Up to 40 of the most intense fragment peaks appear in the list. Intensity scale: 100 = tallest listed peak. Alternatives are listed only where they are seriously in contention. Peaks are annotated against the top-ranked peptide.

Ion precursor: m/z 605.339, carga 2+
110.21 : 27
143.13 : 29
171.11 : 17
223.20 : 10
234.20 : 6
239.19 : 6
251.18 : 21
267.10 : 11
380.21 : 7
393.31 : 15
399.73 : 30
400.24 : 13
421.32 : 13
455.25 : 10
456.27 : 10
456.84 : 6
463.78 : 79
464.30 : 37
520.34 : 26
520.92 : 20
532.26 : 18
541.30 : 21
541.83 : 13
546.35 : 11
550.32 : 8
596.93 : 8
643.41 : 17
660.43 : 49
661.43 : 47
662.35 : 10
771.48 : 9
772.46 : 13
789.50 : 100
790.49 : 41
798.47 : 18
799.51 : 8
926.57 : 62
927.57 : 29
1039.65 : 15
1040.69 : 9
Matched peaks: 546.35: y5, 660.43: y6 +N, 789.50: y7 +E, 926.57: y8 +H, 463.78: y8^2, 1039.65: y9 +L, 520.34: y9^2, 171.11: b2 +GI, 421.32: b4 +LH, 550.32: b5 +E, 643.41: y6-17, 771.48: y7-18, 772.46: y7-17, 143.13: a2, 393.31: a4, 532.26: b5-18 or b10^2, 110.21: immonium H, 790.49: y7 M+1, 927.57: y8 M+1, 1040.69: y9 M+1
Best hit: GILHENTAARK
Probability correct: 99%
Mods: none; Chemical formula: C51H88N18O16; Intensity explained: 65%; Bonds covered: 5 of 10; Source protein: Uncharacterized protein (CHLRE_12g494750v5, A8JDN4); Precursor neutral mass: 1208.663 Da

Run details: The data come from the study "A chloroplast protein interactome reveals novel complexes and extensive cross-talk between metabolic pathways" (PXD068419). The sample derives from Chlamydomonas reinhardtii. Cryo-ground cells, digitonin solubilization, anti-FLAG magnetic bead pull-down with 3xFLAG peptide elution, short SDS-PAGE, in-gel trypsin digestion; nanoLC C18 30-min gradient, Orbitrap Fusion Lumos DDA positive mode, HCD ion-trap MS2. Proteins were proteolysed with trypsin. Instrument | Orbitrap Fusion Lumos. Fragment tolerance: 0.5 m/z.